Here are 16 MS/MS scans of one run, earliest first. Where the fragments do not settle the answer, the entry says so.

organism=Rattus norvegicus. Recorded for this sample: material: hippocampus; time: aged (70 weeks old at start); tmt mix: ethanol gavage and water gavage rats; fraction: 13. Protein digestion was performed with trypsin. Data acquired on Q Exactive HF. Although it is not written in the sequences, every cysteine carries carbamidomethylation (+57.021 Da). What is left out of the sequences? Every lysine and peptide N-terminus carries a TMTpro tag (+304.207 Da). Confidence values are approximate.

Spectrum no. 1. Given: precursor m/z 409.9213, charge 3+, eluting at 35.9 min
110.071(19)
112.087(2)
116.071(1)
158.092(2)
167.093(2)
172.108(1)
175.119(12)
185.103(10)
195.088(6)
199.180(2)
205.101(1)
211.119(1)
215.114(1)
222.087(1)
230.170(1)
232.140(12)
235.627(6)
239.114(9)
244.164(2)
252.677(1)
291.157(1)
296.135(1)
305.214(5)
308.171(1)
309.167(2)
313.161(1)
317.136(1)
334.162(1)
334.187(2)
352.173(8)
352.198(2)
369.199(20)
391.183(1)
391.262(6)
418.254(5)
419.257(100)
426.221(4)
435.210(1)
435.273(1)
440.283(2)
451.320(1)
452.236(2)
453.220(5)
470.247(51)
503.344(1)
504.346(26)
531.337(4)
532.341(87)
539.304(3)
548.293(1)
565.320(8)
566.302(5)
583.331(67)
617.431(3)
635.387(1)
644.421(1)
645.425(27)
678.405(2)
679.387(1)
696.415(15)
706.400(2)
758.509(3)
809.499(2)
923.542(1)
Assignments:
| m/z | ion |
|---|---|
| 175.119 | y(1) +R |
| 232.140 | y(2) +G |
| 369.199 | y(3) +H |
| 185.103 | y(3) 2+ |
| 470.247 | y(4) +T |
| 235.627 | y(4) 2+ |
| 583.331 | y(5) +L |
| 696.415 | y(6) +L |
| 809.499 | y(7) +I |
| 419.257 | b(1) +N |
| 532.341 | b(2) +I |
| 645.425 | b(3) +L |
| 758.509 | b(4) +L |
| 158.092 | y(1)-NH3 |
| 215.114 | y(2)-NH3 |
| 352.173 | y(3)-NH3 |
| 452.236 | y(4)-H2O |
| 453.220 | y(4)-NH3 |
| 565.320 | y(5)-H2O |
| 566.302 | y(5)-NH3 |
| 678.405 | y(6)-H2O |
| 679.387 | y(6)-NH3 |
| 391.262 | a(1) |
| 504.346 | a(2) |
| 617.431 | a(3) |
| 167.093 | int. HG-CO |
| 195.088 | int. HG |
| 211.119 | int. TH-CO |
| 239.114 | int. TH |
| 296.135 | int. THG |
| 334.187 | int. LTH-H2O |
| 352.198 | int. LTH |
| 110.071 | immonium H |
| 112.087 | immonium R-NH3 |
| 305.214 | tag ion |
Matches: {"NILLTHGR": "99%"}

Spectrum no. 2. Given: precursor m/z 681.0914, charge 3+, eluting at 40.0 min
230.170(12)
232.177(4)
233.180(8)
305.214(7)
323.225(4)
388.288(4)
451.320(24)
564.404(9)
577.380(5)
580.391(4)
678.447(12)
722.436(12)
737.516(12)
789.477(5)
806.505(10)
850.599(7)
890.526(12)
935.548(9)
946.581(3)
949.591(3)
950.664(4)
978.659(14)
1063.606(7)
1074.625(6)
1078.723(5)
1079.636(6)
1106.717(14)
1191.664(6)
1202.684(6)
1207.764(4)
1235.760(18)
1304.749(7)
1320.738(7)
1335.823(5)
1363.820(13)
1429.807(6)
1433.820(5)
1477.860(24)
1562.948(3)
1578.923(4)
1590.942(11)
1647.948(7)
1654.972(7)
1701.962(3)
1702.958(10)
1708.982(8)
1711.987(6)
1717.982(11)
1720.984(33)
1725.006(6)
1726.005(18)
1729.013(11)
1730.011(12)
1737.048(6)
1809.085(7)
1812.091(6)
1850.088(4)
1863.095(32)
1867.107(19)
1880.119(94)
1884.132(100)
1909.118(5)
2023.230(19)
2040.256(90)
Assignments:
| m/z | ion |
|---|---|
| 451.320 | y(1) +K |
| 564.404 | y(2) +L |
| 678.447 | y(3) +N |
| 806.505 | y(4) +Q |
| 935.548 | y(5) +E |
| 1063.606 | y(6) +Q |
| 1191.664 | y(7) +Q |
| 1304.749 | y(8) +L |
| 737.516 | b(1) +K |
| 850.599 | b(2) +L |
| 978.659 | b(3) +Q |
| 1106.717 | b(4) +Q |
| 1235.760 | b(5) +E |
| 1363.820 | b(6) +Q |
| 1477.860 | b(7) +N |
| 1590.942 | b(8) +L |
| 789.477 | y(4)-NH3 |
| 950.664 | a(3) |
| 1078.723 | a(4) |
| 1207.764 | a(5) |
| 1335.823 | a(6) |
| 1562.948 | a(8) |
| 305.214 | tag ion |
Matches: {"KLQQEQNLK": "99%"}

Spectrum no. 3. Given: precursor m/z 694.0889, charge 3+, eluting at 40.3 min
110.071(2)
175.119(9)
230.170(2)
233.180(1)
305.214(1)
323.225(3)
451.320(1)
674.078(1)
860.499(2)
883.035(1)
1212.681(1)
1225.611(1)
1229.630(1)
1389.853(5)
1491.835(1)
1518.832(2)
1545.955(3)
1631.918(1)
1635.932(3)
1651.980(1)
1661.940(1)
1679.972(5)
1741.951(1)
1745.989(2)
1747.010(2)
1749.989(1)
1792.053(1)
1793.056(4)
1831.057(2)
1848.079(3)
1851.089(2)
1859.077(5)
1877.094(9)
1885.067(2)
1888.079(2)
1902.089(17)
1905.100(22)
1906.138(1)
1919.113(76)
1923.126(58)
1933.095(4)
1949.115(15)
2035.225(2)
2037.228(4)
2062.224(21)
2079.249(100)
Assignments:
| m/z | ion |
|---|---|
| 175.119 | y(1) +R |
| 860.499 | y(7) |
| 1389.853 | y(9) +PK |
| 1545.955 | y(10) +R |
| 1679.972 | b(9) |
| 1793.056 | b(10) +I |
| 1906.138 | b(11) +I |
| 1651.980 | a(9) |
| 305.214 | tag ion |
Matches: {"TERPKPNTFIIR": "90%"}

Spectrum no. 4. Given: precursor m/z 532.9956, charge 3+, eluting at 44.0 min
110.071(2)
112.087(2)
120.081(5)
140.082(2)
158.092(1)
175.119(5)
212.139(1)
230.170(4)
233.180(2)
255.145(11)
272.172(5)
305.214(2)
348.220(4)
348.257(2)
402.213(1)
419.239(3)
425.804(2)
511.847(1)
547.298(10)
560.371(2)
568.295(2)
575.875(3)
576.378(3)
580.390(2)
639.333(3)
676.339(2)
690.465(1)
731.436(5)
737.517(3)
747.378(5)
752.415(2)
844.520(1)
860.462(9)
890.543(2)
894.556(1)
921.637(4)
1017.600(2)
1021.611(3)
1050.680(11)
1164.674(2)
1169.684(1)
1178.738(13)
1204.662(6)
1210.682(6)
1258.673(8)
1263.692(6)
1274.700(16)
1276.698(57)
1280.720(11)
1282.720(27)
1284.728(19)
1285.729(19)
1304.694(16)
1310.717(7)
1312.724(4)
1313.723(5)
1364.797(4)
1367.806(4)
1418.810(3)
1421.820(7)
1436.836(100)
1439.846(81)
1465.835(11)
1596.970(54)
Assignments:
| m/z | ion |
|---|---|
| 175.119 | y(1) +R |
| 272.172 | y(2) +P |
| 419.239 | y(3) +F |
| 547.298 | y(4) +Q |
| 676.339 | y(5) +E |
| 747.378 | y(6) +A |
| 860.462 | y(7) +L |
| 737.517 | b(1) +K |
| 425.804 | b(2) 2+ +L |
| 921.637 | b(3) +A |
| 1050.680 | b(4) +E |
| 1178.738 | b(5) +Q |
| 158.092 | y(1)-NH3 |
| 255.145 | y(2)-NH3 |
| 402.213 | y(3)-NH3 |
| 1596.970 | prec |
| 112.087 | immonium R-NH3 |
| 120.081 | immonium F |
| 305.214 | tag ion |
Matches: {"KLAEQFPR": "90%"}

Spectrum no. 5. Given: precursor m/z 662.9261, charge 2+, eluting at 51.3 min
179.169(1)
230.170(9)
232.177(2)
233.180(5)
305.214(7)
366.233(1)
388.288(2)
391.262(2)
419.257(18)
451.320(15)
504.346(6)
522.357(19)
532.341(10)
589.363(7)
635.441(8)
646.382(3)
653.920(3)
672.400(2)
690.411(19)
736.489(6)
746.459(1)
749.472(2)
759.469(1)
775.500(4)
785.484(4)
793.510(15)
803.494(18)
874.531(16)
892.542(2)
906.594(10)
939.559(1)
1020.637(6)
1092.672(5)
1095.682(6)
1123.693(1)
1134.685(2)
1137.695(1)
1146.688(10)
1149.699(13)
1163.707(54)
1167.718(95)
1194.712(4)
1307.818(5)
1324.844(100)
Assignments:
| m/z | ion |
|---|---|
| 451.320 | y(1) +K |
| 522.357 | y(2) +A |
| 635.441 | y(3) +I |
| 736.489 | y(4) +T |
| 793.510 | y(5) +G |
| 906.594 | y(6) +L |
| 419.257 | b(1) +N |
| 532.341 | b(2) +L |
| 589.363 | b(3) +G |
| 690.411 | b(4) +T |
| 803.494 | b(5) +I |
| 874.531 | b(6) +A |
| 775.500 | y(5)-H2O |
| 672.400 | b(4)-H2O |
| 785.484 | b(5)-H2O |
| 391.262 | a(1) |
| 504.346 | a(2) |
| 653.920 | prec-H2O 2+ |
| 1324.844 | prec |
| 305.214 | tag ion |
Matches: {"NLGTIAK": "99%"}

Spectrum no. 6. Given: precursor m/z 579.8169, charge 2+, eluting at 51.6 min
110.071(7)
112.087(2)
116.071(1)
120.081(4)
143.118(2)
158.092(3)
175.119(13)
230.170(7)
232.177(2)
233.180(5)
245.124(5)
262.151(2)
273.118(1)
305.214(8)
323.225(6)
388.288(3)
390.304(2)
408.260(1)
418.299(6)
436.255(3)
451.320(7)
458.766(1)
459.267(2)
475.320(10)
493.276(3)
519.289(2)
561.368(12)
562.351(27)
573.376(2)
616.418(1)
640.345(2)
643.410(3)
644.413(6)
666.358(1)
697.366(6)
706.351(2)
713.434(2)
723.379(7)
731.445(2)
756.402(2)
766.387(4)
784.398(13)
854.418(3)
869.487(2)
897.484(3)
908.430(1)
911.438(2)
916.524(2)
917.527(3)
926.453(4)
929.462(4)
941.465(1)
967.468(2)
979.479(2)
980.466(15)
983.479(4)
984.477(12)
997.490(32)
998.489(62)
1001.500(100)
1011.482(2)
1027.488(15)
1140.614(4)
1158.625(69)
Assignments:
| m/z | ion |
|---|---|
| 175.119 | y(1) +R |
| 262.151 | y(2) +S |
| 519.289 | y(5) +GSI |
| 666.358 | y(6) +F |
| 723.379 | y(7) +G |
| 436.255 | b(1) +M |
| 493.276 | b(2) +G |
| 640.345 | b(3) +F |
| 697.366 | b(4) +G |
| 784.398 | b(5) +S |
| 897.484 | b(6) +I |
| 158.092 | y(1)-NH3 |
| 245.124 | y(2)-NH3 |
| 706.351 | y(7)-NH3 |
| 766.387 | b(5)-H2O |
| 408.260 | a(1) |
| 756.402 | a(5) |
| 869.487 | a(6) |
| 1158.625 | prec |
| 112.087 | immonium R-NH3 |
| 120.081 | immonium F |
| 305.214 | tag ion |
Matches: {"MGFGSISR": "90%"}

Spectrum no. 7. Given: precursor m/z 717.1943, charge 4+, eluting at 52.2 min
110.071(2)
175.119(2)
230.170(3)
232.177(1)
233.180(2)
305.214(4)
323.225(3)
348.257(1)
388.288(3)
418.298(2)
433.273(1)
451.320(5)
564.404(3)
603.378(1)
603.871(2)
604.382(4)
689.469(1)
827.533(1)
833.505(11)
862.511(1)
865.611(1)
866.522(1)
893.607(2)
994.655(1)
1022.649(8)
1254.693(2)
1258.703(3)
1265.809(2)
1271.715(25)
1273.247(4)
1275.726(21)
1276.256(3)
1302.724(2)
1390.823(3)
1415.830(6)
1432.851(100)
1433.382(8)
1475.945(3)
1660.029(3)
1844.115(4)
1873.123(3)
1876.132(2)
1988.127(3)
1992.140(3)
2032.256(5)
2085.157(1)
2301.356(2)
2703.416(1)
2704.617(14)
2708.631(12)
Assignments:
| m/z | ion |
|---|---|
| 451.320 | y(1) +K |
| 564.404 | y(2) +I |
| 833.505 | y(5) +PGD |
| 1265.809 | y(6) +K |
| 1475.945 | y(8) +PI |
| 1660.029 | y(10) +PS |
| 1844.115 | y(12) +PS |
| 893.607 | b(3) +KGV |
| 1022.649 | b(4) +E |
| 603.871 | b(6) 2+ +PS |
| 1390.823 | b(8) +PS |
| 865.611 | a(3) |
| 994.655 | a(4) |
| 1433.382 | prec 2+ |
| 305.214 | tag ion |
Matches: {"KGVEPSPSPIKPGDIK": "99%"}

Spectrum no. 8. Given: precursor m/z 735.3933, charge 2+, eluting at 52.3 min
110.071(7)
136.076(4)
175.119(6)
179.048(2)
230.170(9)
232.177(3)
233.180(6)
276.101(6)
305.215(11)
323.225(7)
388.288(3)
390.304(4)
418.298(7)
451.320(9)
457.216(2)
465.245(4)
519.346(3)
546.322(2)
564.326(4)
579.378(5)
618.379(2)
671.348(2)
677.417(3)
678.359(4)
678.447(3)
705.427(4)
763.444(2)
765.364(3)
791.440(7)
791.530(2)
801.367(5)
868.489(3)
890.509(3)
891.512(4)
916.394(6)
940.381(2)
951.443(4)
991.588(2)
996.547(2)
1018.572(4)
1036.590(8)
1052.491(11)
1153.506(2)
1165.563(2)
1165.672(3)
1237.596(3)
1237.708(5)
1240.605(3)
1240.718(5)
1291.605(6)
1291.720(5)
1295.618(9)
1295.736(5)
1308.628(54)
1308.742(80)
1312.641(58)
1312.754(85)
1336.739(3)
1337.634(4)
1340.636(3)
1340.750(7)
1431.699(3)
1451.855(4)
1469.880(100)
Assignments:
| m/z | ion |
|---|---|
| 175.119 | y(1) +R |
| 765.364 | y(6) |
| 951.443 | y(7) +W |
| 1052.491 | y(8) +T |
| 418.298 | b(1) +I |
| 519.346 | b(2) +T |
| 705.427 | b(3) +W |
| 868.489 | b(4) +Y |
| 996.547 | b(5) +Q |
| 457.216 | y(4)-NH3 |
| 390.304 | a(1) |
| 136.076 | immonium Y |
| 305.215 | tag ion |
Matches: {"ITWYQNGQR": "90%"}

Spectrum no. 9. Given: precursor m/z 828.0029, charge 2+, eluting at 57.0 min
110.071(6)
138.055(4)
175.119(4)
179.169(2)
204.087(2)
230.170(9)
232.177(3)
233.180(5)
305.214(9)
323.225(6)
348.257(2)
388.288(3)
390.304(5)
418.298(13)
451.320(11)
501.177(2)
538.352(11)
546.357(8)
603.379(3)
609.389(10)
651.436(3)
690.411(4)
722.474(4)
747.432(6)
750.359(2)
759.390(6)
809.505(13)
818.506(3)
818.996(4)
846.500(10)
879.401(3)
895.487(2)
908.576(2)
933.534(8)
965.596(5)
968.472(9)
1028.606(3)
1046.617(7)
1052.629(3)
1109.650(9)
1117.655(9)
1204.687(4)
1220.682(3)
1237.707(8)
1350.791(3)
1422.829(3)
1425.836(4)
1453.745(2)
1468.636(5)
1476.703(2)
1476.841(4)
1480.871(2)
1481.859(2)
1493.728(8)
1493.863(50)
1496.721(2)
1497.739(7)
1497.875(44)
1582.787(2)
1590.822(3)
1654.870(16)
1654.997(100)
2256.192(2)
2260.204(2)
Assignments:
| m/z | ion |
|---|---|
| 451.320 | y(1) +K |
| 538.352 | y(2) +S |
| 609.389 | y(3) +A |
| 722.474 | y(4) +L |
| 809.505 | y(5) +S |
| 908.576 | y(6) +V |
| 965.596 | y(7) +G |
| 1052.629 | y(8) +S |
| 1109.650 | y(9) +G |
| 1237.707 | y(10) +Q |
| 418.298 | b(1) +L |
| 546.357 | b(2) +Q |
| 603.379 | b(3) +G |
| 690.411 | b(4) +S |
| 747.432 | b(5) +G |
| 846.500 | b(6) +V |
| 933.534 | b(7) +S |
| 1046.617 | b(8) +L |
| 1117.655 | b(9) +A |
| 1204.687 | b(10) +S |
| 1220.682 | y(10)-NH3 |
| 1028.606 | b(8)-H2O |
| 390.304 | a(1) |
| 818.506 | a(6) |
| 818.996 | prec-H2O 2+ |
| 1654.997 | prec |
| 305.214 | tag ion |
Matches: {"LQGSGVSLASK": "99%"}

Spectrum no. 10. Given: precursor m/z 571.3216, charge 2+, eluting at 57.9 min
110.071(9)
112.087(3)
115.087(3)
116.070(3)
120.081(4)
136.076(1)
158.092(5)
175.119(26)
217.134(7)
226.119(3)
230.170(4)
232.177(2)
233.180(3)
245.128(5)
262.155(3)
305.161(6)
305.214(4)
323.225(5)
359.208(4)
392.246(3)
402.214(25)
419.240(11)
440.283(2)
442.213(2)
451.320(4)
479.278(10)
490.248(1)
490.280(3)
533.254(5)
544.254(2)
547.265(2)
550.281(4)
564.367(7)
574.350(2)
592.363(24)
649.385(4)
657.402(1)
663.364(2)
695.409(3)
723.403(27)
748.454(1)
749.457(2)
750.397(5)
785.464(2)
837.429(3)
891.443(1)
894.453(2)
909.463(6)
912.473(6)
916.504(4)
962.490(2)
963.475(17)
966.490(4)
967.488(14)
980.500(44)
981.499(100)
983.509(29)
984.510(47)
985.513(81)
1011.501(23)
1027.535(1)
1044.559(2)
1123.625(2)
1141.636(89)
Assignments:
| m/z | ion |
|---|---|
| 175.119 | y(1) +R |
| 419.240 | y(3) +PF |
| 550.281 | y(4) +M |
| 663.364 | y(5) +I |
| 750.397 | y(6) +S |
| 392.246 | b(1) +S |
| 479.278 | b(2) +S |
| 592.363 | b(3) +I |
| 723.403 | b(4) +M |
| 158.092 | y(1)-NH3 |
| 305.161 | y(2)-NH3 |
| 402.214 | y(3)-NH3 |
| 533.254 | y(4)-NH3 |
| 574.350 | b(3)-H2O |
| 564.367 | a(3) |
| 695.409 | a(4) |
| 1141.636 | prec |
| 112.087 | immonium R-NH3 |
| 120.081 | immonium F |
| 305.214 | tag ion |
Matches: {"SSIMPFR": "99%"}

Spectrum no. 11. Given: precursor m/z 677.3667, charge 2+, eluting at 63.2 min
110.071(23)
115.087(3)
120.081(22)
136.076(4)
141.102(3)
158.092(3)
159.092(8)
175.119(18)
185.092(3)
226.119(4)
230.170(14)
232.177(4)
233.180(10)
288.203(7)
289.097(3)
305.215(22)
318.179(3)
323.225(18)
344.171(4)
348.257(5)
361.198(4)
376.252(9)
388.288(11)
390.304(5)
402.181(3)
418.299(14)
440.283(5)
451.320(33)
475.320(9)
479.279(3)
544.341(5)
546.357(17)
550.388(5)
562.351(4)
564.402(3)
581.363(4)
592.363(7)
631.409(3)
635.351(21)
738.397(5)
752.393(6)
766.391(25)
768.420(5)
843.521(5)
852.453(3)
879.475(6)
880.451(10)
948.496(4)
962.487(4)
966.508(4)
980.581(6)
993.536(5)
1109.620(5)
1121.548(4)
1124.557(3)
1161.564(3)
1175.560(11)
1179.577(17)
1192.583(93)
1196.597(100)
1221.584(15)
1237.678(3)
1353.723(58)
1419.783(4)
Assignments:
| m/z | ion |
|---|---|
| 175.119 | y(1) +R |
| 361.198 | y(2) +W |
| 962.487 | y(7) |
| 479.279 | b(2) +SS |
| 592.363 | b(3) +L |
| 752.393 | b(4) +C |
| 880.451 | b(5) +Q |
| 993.536 | b(6) +L |
| 158.092 | y(1)-NH3 |
| 344.171 | y(2)-NH3 |
| 852.453 | a(5) |
| 1353.723 | prec |
| 159.092 | immonium W |
| 305.215 | tag ion |
Matches: {"SSLCQLWR": "90%"}

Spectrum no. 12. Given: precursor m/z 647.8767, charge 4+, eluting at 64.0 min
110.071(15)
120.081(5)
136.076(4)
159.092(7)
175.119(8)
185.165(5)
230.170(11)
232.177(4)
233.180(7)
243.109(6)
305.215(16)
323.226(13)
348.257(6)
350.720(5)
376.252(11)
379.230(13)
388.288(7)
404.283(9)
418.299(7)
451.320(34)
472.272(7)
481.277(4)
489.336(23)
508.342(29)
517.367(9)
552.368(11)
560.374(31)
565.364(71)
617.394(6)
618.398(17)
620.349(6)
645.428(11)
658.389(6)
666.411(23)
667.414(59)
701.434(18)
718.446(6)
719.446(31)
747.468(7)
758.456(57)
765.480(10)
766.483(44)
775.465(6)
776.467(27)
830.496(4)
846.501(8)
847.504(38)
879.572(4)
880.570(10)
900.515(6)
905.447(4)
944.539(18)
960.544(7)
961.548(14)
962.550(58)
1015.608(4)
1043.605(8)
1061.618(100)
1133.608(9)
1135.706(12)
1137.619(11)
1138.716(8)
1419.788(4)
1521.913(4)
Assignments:
| m/z | ion |
|---|---|
| 451.320 | y(1) +K |
| 552.368 | y(2) +T |
| 404.283 | b(1) +V |
| 517.367 | b(2) +I |
| 645.428 | b(3) +Q |
| 1521.913 | b(8) |
| 159.092 | immonium W |
| 305.215 | tag ion |
Matches: {"VIQLSDKEQSNWTK": "80%"}
Likely interfering peptide: AIAGTGANVIVTGGK (3+), giving b(2) 489.336, y(2) 508.342, b(3) 560.374, y(3) 565.364, b(4) 617.394, y(4) 666.411, b(5) 718.446, y(5) 765.480, b(6) 775.465, b(7) 846.501, b(8) 960.544

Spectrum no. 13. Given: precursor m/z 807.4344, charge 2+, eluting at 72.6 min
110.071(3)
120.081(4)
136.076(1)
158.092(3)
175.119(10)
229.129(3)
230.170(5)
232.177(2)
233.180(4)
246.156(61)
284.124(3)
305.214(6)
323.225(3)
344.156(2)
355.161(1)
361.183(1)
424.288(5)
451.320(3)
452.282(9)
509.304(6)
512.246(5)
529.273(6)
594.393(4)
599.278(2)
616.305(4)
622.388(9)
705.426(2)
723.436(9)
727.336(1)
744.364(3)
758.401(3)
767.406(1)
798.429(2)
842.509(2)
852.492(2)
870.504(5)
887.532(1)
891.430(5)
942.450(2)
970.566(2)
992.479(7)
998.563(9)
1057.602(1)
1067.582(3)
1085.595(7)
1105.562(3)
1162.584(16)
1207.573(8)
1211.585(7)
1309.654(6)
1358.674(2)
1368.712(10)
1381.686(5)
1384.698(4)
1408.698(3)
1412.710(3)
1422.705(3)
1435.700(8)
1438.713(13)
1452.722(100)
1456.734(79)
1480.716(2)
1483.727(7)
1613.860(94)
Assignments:
| m/z | ion |
|---|---|
| 175.119 | y(1) +R |
| 246.156 | y(2) +A |
| 361.183 | y(3) +D |
| 529.273 | y(5) +PA |
| 616.305 | y(6) +S |
| 744.364 | y(7) +Q |
| 891.430 | y(8) +F |
| 992.479 | y(9) +T |
| 1105.562 | y(10) +L |
| 1162.584 | y(11) +G |
| 452.282 | b(1) +F |
| 509.304 | b(2) +G |
| 622.388 | b(3) +L |
| 723.436 | b(4) +T |
| 870.504 | b(5) +F |
| 998.563 | b(6) +Q |
| 1085.595 | b(7) +S |
| 1368.712 | b(10) +PAD |
| 158.092 | y(1)-NH3 |
| 229.129 | y(2)-NH3 |
| 344.156 | y(3)-NH3 |
| 512.246 | y(5)-NH3 |
| 599.278 | y(6)-NH3 |
| 727.336 | y(7)-NH3 |
| 705.426 | b(4)-H2O |
| 852.492 | b(5)-H2O |
| 1067.582 | b(7)-H2O |
| 424.288 | a(1) |
| 594.393 | a(3) |
| 842.509 | a(5) |
| 970.566 | a(6) |
| 1057.602 | a(7) |
| 798.429 | prec-H2O 2+ |
| 1613.860 | prec |
| 284.124 | int. PAD |
| 355.161 | int. PADA |
| 120.081 | immonium F |
| 305.214 | tag ion |
Matches: {"FGLTFQSPADAR": "99%"}

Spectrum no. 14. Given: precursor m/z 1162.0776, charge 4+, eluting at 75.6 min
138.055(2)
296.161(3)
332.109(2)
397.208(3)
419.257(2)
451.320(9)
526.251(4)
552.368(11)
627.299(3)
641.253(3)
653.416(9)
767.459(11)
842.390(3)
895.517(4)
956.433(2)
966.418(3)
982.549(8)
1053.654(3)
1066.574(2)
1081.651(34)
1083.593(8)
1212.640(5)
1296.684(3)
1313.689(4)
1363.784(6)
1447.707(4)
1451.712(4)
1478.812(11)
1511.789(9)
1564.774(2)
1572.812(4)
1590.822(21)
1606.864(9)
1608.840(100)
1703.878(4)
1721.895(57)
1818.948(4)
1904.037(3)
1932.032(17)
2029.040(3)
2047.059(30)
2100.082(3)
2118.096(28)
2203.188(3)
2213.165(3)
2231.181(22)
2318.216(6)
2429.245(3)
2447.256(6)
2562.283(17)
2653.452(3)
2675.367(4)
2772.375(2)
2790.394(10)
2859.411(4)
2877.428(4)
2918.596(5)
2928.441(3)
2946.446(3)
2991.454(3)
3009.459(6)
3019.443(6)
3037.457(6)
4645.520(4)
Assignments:
| m/z | ion |
|---|---|
| 451.320 | y(1) +K |
| 552.368 | y(2) +T |
| 653.416 | y(3) +T |
| 767.459 | y(4) +N |
| 895.517 | y(5) +Q |
| 982.549 | y(6) +S |
| 1083.593 | y(7) +T |
| 1212.640 | y(8) +E |
| 1313.689 | y(9) +T |
| 1511.789 | y(11) +PT |
| 1608.840 | y(12) +P |
| 419.257 | b(1) +N |
| 1081.651 | b(4) +TEK |
| 1363.784 | b(7) +PGQ |
| 1478.812 | b(8) +D |
| 1606.864 | b(9) +Q |
| 1721.895 | b(10) +D |
| 1818.948 | b(11) +P |
| 1932.032 | b(12) +I |
| 2047.059 | b(13) +D |
| 2118.096 | b(14) +A |
| 2231.181 | b(15) +L |
| 2318.216 | b(16) +S |
| 2447.256 | b(17) +E |
| 2562.283 | b(18) +D |
| 2675.367 | b(19) +L |
| 2790.394 | b(20) +D |
| 2877.428 | b(21) +S |
| 3037.457 | b(22) +C |
| 1066.574 | y(7)-NH3 |
| 1590.822 | y(12)-H2O |
| 1703.878 | b(10)-H2O |
| 2029.040 | b(13)-H2O |
| 2100.082 | b(14)-H2O |
| 2213.165 | b(15)-H2O |
| 2429.245 | b(17)-H2O |
| 2772.375 | b(20)-H2O |
| 2859.411 | b(21)-H2O |
| 3019.443 | b(22)-H2O |
| 1053.654 | a(4) |
| 1904.037 | a(12) |
| 2203.188 | a(15) |
| 3009.459 | a(22) |
| 296.161 | int. PPT |
| 332.109 | int. SED |
| 397.208 | int. PIDA |
| 526.251 | int. PPTTE |
| 627.299 | int. PPTTET |
| 641.253 | int. PGQDQD |
Matches: {"NTEKPGQDQDPIDALSEDLDSCPPTTETSQNTTK": "99%"}

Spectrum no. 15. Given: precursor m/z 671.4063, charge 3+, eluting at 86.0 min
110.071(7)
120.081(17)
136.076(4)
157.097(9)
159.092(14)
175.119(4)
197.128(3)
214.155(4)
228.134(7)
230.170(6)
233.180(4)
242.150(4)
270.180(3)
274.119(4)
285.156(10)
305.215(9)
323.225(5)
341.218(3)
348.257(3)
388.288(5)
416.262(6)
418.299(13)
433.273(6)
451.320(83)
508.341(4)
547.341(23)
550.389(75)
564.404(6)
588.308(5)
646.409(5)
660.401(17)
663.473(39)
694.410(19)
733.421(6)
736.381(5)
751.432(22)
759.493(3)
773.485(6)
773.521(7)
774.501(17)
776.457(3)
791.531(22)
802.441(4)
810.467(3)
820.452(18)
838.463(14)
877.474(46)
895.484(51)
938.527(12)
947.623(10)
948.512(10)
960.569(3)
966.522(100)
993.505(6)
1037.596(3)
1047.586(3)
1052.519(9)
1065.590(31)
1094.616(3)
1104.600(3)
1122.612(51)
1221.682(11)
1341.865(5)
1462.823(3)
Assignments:
| m/z | ion |
|---|---|
| 451.320 | y(1) +K |
| 550.389 | y(2) +V |
| 663.473 | y(3) +L |
| 791.531 | y(4) +Q |
| 947.623 | y(6) +GV |
| 418.299 | b(1) +L |
| 547.341 | b(2) +E |
| 694.410 | b(3) +F |
| 751.432 | b(4) +G |
| 838.463 | b(5) +S |
| 895.484 | b(6) +G |
| 966.522 | b(7) +A |
| 1065.590 | b(8) +V |
| 1122.612 | b(9) +G |
| 1221.682 | b(10) +V |
| 1462.823 | b(12) +QL |
| 773.521 | y(4)-H2O |
| 774.501 | y(4)-NH3 |
| 733.421 | b(4)-H2O |
| 820.452 | b(5)-H2O |
| 877.474 | b(6)-H2O |
| 948.512 | b(7)-H2O |
| 1047.586 | b(8)-H2O |
| 1104.600 | b(9)-H2O |
| 810.467 | a(5) |
| 938.527 | a(7) |
| 1037.596 | a(8) |
| 1094.616 | a(9) |
| 157.097 | int. VG |
| 214.155 | int. QL-CO |
| 228.134 | int. VQ |
| 242.150 | int. QL |
| 285.156 | int. GVQ |
| 341.218 | int. VQL |
| 120.081 | immonium F |
| 305.215 | tag ion |
Matches: {"LEFGSGAVGVQLVK": "99%"}
Likely interfering peptide: QLNLWSTQFGDAGLR (3+), giving y(1) 175.119, y(4) 416.262, y(6) 588.308, b(3) 660.401, b(4) 773.485

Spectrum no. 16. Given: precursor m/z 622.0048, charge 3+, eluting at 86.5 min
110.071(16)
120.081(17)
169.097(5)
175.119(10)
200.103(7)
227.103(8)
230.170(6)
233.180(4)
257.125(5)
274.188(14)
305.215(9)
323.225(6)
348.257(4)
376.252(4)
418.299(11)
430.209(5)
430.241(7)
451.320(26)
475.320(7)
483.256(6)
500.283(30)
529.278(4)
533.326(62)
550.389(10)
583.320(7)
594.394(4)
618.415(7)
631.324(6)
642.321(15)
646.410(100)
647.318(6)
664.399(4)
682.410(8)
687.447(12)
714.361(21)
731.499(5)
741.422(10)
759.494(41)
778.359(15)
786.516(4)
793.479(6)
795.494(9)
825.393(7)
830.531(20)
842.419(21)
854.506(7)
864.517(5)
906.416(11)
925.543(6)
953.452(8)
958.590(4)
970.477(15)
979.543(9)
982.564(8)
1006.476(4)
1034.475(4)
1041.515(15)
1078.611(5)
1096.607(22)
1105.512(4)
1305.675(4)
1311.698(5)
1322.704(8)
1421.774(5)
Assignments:
| m/z | ion |
|---|---|
| 175.119 | y(1) +R |
| 274.188 | y(2) +V |
| 500.283 | y(4) +PE |
| 631.324 | y(5) +M |
| 778.359 | y(6) +M[+15.9949] |
| 906.416 | y(7) +Q |
| 1034.475 | y(8) +Q |
| 1105.512 | y(9) +A |
| 418.299 | b(1) +L |
| 533.326 | b(2) +D |
| 646.410 | b(3) +L |
| 759.494 | b(4) +I |
| 830.531 | b(5) +A |
| 958.590 | b(6) +Q |
| 483.256 | y(4)-NH3 |
| 714.361 | y(6)-CH4SO |
| 842.419 | y(7)-CH4SO |
| 970.477 | y(8)-CH4SO |
| 1041.515 | y(9)-CH4SO |
| 618.415 | a(3) |
| 731.499 | a(4) |
| 200.103 | int. AQ |
| 227.103 | int. PE |
| 257.125 | int. QQ |
| 305.215 | tag ion |
Matches: {"LDLIAQQM[+15.9949]MPEVR": "55%", "LDLIAQQMM[+15.9949]PEVR": "45%"}
Likely interfering peptide: LYTLVLTDPDAPSR (3+), giving y(4) 430.241, y(6) 642.321, b(3) 682.410, b(4) 795.494